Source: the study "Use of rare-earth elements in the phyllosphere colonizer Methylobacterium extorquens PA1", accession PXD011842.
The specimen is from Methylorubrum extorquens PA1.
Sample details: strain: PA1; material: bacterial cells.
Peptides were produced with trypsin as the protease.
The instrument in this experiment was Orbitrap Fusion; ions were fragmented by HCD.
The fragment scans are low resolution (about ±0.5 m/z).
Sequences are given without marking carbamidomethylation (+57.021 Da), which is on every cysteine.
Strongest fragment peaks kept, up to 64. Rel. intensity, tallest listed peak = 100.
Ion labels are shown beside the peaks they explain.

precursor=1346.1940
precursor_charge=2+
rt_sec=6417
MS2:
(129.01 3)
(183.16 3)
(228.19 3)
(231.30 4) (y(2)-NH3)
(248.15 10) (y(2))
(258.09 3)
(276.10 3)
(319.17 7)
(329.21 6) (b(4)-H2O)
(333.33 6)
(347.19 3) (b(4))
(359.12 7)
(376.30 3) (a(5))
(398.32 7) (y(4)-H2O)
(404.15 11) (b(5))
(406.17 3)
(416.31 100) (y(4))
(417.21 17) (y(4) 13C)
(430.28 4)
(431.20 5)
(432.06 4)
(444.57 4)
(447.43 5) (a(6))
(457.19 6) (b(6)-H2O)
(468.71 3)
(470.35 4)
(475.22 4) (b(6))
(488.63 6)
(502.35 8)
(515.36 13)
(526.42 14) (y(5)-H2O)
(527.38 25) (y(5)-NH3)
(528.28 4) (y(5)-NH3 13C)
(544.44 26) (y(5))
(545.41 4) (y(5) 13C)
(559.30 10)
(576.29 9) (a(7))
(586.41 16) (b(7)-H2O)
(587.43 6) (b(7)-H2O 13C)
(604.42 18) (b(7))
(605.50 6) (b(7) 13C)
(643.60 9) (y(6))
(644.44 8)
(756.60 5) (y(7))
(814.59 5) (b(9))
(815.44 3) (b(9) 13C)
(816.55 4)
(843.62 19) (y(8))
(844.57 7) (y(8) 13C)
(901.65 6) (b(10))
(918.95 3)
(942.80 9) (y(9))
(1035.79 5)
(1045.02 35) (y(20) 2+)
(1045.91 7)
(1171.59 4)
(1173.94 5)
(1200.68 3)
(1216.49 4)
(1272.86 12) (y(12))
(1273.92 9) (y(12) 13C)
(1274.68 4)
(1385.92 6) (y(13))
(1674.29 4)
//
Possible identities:
1) AAGFGAEPLSSGNFIGSWVSLVQPATK	confident
Chemical formula: C123H187N31O37
Bond coverage: 15 of 26
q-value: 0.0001
Observed mass: 2690.373 Da